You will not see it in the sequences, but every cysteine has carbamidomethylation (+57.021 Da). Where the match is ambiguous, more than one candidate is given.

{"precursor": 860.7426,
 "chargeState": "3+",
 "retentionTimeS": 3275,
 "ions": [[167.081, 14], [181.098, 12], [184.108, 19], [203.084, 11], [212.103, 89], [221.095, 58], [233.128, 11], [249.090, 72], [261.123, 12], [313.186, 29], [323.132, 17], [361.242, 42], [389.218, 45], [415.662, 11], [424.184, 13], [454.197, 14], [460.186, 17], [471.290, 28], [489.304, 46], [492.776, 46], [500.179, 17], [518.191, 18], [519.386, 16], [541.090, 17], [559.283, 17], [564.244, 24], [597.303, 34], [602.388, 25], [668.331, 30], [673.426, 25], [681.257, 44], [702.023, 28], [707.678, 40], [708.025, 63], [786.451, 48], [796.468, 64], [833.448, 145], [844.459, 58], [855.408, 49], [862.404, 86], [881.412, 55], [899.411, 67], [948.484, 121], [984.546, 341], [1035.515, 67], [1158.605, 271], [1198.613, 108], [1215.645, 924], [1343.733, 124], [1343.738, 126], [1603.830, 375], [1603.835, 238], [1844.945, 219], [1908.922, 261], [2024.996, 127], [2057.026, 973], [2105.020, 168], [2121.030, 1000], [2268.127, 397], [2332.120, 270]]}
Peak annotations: int PN-CO (184.108) | int PN (212.103) | a2 (221.095) | int PY-CO (233.128) | b2 (249.090) | int PY (261.123) | int ALQ (313.186) | y3 (361.242) | int PYK (389.218) | int PNPD (424.184) | b4 (460.186) | y4-H2O (471.290) | y4 (489.304) | int PDGTM[+15.9949] (518.191) | y5 (602.388) | y6 (673.426) | y7 (833.448) | y8 (948.484) | y10 (1158.605) | y11-NH3 (1198.613) | y11 (1215.645) | y12 (1343.733) | y14 (1603.835) | y17-CH4SO (1844.945) | y17 (1908.922) | y19-CH4SO (2057.026) | y19 (2121.030) | y21-CH4SO (2268.127) | y21 (2332.120)
What it could be:
- M[+15.9949]TPNPDGTM[+15.9949]PYKGPIDCALQTLK [0.99]
Mods: oxidation on M1 and oxidation on M9 | Precursor mass error: -0.4 ppm | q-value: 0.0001 | Species: Chlamydomonas reinhardtii | Measured neutral mass: 2579.206 Da | Residues whose order the peaks leave open: M1-T2, P3-N4, P5-D6, G7-M9, P10-Y11, P14-I15, T21-K23

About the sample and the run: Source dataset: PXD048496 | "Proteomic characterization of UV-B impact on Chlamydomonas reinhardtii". The sample was prepared from Chlamydomonas reinhardtii. Sample conditions: material: cells, membrane-enriched pellet; treatment: control (UV-B blocked); time: 16 h; medium: High Salt Medium. Proteolysis was carried out with trypsin. The mass spectrometer was Q Exactive HF.